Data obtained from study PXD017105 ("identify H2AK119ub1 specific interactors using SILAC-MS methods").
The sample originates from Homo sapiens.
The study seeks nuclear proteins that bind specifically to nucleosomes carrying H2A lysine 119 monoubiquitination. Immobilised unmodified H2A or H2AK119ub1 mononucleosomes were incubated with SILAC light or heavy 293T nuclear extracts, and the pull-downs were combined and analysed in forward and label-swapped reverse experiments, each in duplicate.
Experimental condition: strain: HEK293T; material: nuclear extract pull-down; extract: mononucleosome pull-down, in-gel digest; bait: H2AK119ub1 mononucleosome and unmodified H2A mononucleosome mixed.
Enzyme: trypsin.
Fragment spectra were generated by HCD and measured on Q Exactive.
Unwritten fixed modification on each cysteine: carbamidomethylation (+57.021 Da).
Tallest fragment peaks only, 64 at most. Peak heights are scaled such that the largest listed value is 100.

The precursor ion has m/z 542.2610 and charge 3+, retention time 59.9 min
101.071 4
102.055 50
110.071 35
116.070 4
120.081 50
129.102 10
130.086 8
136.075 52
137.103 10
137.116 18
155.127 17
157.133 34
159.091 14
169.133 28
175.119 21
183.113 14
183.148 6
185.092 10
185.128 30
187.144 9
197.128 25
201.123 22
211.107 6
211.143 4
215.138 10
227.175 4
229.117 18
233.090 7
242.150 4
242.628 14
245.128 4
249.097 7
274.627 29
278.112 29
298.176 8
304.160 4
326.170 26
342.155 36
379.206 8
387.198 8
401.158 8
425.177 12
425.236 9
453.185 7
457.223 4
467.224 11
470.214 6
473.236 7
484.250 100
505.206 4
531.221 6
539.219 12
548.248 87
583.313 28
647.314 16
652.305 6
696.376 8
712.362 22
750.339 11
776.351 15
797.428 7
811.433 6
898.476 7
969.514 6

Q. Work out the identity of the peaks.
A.
484.250: y4-CH4SO
548.248: y4
136.075: Imm-Y
120.081: Imm-F
102.055: Imm-E
278.112: b2
274.627: y4++
583.313: y5-CH4SO
326.170: PVE internal
712.362: y6-CH4SO
175.119: y1
647.314: y5
776.351: y6
242.628: y4-CH4SO++
425.177: b3
750.339: b6
425.236: PVEV internal
387.198: y3-CH4SO
473.236: FPVE internal
811.433: y7-CH4SO
531.221: y4-NH3
505.206: b4-NH3
304.160: y2

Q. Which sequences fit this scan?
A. YNFPVEVEVPM(+15.99)ER (confidence 0.99)